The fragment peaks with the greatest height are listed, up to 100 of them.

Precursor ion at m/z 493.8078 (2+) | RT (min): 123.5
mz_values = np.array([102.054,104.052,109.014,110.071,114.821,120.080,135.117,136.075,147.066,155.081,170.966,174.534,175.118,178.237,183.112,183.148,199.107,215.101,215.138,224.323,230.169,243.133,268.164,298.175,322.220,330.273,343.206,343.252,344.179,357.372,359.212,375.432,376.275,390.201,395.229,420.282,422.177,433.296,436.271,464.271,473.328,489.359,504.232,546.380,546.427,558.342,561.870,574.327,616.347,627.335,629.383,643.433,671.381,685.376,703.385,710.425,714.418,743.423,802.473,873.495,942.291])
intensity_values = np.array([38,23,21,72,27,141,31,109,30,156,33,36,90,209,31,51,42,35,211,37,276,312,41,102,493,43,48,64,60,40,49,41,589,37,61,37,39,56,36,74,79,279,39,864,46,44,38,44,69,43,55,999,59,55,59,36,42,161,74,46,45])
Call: (ac)-VTTLGPK(tmt)
Conf.: 75%
Other candidates: none of these (confidence 25%)
Precursor neutral mass: 985.601 Da
Marked peaks:
y1: 376.275
y2: 473.328
y4: 643.433
y4++: 322.220
b2: 243.133
b3: 344.179
a2: 215.138
int. LGP: 268.164
whole tag: 230.169

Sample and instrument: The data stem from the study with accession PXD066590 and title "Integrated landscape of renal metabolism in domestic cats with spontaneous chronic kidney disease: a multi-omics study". Species: Felis catus. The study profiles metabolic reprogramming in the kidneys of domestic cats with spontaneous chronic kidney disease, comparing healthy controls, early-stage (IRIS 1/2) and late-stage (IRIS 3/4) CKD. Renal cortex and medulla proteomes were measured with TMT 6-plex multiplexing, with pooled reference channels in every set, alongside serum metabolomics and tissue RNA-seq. Recorded for this sample: material: kidney cortex. Proteolysis was carried out with trypsin. The mass spectrometer was Orbitrap Fusion Lumos.